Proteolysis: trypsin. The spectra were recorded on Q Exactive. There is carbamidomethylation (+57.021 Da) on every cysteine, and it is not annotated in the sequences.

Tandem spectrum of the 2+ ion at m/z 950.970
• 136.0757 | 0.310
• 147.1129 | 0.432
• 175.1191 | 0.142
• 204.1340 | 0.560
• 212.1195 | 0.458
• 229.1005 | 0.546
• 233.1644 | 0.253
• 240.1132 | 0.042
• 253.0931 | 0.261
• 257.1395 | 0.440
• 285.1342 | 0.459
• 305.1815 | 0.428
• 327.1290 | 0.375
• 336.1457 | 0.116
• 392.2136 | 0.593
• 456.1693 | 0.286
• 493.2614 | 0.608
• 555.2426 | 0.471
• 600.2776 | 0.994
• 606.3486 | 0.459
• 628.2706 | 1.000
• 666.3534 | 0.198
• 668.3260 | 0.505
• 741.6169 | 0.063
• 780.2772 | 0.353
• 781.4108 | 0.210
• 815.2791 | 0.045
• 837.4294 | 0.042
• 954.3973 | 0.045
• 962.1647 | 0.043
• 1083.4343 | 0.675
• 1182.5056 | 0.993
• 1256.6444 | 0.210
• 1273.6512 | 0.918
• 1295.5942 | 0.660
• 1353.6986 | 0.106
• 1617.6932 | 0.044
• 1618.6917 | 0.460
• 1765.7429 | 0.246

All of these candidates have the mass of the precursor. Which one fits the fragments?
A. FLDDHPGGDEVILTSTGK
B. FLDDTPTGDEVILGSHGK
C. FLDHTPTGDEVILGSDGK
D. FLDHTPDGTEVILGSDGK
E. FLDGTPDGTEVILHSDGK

Choice A (FLDDHPGGDEVILTSTGK). Matching b and y ions: 12 for A, 2 for B, 2 for C, 2 for D and 2 for E.

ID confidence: confident
Annotation:
147.1129: y1
204.1340: y2
305.1815: y3
392.2136: y4
493.2614: y5
606.3486: y6
1273.6512: y13
628.2706: b5
954.3973: b9
1083.4343: b10
1182.5056: b11
1295.5942: b12
1256.6444: y13-17
233.1644: a2
600.2776: a5
253.0931: internal DH
327.1290: internal PGGD
456.1693: internal PGGDE
555.2426: internal PGGDEV